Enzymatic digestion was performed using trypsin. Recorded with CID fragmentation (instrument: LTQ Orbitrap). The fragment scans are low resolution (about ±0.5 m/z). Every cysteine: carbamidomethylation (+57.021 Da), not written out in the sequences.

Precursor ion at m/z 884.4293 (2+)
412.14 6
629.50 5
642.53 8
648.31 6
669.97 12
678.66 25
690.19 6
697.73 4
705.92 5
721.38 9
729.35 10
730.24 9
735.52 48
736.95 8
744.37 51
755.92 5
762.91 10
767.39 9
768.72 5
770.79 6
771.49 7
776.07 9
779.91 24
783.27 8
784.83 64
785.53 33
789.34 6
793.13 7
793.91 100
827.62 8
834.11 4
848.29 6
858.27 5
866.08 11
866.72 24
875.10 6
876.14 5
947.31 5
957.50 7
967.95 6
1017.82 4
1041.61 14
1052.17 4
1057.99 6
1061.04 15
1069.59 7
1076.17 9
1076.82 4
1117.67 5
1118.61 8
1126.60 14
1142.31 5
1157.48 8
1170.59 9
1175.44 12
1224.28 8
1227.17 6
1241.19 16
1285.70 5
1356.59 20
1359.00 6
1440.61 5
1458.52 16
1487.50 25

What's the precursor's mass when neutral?
The value is 1766.844 Da, the product of (m/z − 1.00728) and 2.

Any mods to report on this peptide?
None to report.

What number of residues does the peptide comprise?
16 amino acid residues.

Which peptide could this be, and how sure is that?
KALVETDGNIEDAMVY
Estimated confidence: almost certain

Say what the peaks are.
- y10+, 1126.60
- b6+, 642.53
- b10+, 1041.61
- b11+, 1170.59
- b12+, 1285.70
- b14+, 1487.50
- b14++, 744.37
- b15++, 793.91
- b14-H2O++, 735.52
- a7+, 729.35
- y12+ or b13+, 1356.59

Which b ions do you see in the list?
b6, b10, b11, b12, b14 and b15.